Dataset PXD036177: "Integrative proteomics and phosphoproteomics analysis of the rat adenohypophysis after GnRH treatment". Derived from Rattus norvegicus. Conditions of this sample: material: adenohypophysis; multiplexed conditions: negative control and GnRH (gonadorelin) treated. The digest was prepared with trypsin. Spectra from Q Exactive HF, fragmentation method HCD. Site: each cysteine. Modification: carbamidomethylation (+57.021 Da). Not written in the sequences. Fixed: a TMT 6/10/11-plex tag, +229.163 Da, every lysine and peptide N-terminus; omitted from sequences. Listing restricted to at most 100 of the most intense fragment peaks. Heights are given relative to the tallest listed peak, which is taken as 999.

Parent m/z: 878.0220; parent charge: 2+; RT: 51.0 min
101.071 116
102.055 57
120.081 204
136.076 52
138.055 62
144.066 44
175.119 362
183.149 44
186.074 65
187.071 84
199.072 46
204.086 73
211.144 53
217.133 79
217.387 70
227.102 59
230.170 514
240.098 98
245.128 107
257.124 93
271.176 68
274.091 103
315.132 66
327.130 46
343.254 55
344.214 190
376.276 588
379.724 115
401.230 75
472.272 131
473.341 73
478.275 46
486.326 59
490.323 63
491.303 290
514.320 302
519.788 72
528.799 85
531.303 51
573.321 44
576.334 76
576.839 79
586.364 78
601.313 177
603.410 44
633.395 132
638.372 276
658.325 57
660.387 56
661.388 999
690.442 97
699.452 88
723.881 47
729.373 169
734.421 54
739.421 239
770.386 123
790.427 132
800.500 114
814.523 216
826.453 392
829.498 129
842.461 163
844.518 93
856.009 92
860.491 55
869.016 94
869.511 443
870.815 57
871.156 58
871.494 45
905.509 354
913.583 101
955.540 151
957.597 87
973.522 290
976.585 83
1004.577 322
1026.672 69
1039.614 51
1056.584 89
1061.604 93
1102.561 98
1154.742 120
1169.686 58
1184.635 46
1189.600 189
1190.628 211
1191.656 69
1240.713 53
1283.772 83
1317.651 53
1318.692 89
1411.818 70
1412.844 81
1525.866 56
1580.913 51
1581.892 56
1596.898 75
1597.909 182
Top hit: NQEQLLTLANILR
Conf.: confident, 99%
Mods: only the fixed ones | Calculated mass: 1754.0253 Da | Precursor mass error: +2.3 ppm | From protein: Heme-binding protein 2 (Hebp2, A6JPA3) | Observed mass: 1754.029 Da | Order not shown by the fragments: N10-L12
Peaks accounted for: 175.12 (y1 +R); 586.36 (y5); 699.45 (y6 +L); 800.50 (y7 +T); 913.58 (y8 +L); 1026.67 (y9 +L); 1154.74 (y10 +Q); 1283.77 (y11 +E); 1411.82 (y12 +Q); 344.21 (b1 +N); 472.27 (b2 +Q); 601.31 (b3 +E); 729.37 (b4 +Q); 842.46 (b5 +L); 955.54 (b6 +L); 1056.58 (b7 +T); 1169.69 (b8 +L); 1240.71 (b9 +A); 1580.91 (b12 +NIL); 271.18 (y2-NH3); 573.32 (a3); 869.02 (precursor-H2O(2+)); 869.51 (precursor-NH3(2+)); 101.07 (imm Q); 102.06 (imm E); 230.17 (cleaved tag)